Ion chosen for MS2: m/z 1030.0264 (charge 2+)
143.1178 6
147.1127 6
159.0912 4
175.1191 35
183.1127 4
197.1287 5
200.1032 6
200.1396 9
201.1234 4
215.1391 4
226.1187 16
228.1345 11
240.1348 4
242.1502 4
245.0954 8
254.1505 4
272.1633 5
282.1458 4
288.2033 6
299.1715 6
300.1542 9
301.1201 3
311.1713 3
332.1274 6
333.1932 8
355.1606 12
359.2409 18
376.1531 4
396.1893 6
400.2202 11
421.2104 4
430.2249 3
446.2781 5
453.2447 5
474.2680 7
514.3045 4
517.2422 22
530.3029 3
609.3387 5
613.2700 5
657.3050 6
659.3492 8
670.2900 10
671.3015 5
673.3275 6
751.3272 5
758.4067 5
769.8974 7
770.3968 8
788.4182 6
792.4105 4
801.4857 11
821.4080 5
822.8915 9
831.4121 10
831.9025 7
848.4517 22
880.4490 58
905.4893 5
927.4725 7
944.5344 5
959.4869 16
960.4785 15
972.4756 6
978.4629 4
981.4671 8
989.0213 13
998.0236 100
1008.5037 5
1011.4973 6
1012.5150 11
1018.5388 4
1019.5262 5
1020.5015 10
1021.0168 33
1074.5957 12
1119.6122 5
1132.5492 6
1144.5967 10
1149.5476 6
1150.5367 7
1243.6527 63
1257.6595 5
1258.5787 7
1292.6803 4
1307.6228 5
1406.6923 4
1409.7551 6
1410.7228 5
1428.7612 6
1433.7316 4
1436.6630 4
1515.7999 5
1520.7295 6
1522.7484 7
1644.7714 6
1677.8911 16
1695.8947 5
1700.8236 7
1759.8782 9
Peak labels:
- 175.1191: y1 +R
- 288.2033: y2 +L
- 359.2409: y3 +A
- 474.2680: y4 +D
- 801.4857: y7 +TLI
- 1243.6527: y11
- 1428.7612: y13 +GK
- 1515.7999: y14 +S
- 758.4067: y14 2+
- 1759.8782: y16 +PM[Oxidation]
- 880.4490: y16 2+
- 959.4869: y18 2+ +GT
- 300.1542: b3 +[Acetyl]-VGT
- 1258.5787: b12
- 1700.8236: b16
- 1695.8947: y16-CH4SO
- 848.4517: y16-CH4SO 2+
- 282.1458: b3-H2O
- 613.2700: b6-H2O
- 670.2900: b7-H2O
- 671.3015: b13-H2O 2+
- 272.1633: a3
- 998.0236: prec-CH4SO 2+
- 1021.0168: prec-H2O 2+
- 332.1274: int. PM[Oxidation]S
- 517.2422: int. PM[Oxidation]SGK
- 657.3050: int. PTEDTL
Possible identities:
1. [Acetyl]-VGTPM[Oxidation]SGKPTEDTLIDALR: 0.99
PTMs: acetylation on the N-terminus and oxidation on M5
Monoisotopic mass: 2058.0303 Da
Bond coverage: 10 of 18
Order not fixed by the main ion series: G2-T3, P4-M5, G7-K8, P9-D12, T13-I15
Likely also present: QVADPQESAYNM[Oxidation]VYLWK (2+, m/z 1029.48): y1 147.1127, b2 228.1345, b3 299.1715, y2 333.1932, y3 446.2781, y4 609.3387, y8 1132.5492, y13 1644.7714

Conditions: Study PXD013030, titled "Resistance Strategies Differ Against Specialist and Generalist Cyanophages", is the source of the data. Recorded for this sample: organism: Synechococcus; treatment: cyanophage infection. Proteolysis: trypsin. The measurements used Q Exactive as the mass spectrometer and HCD for fragmentation.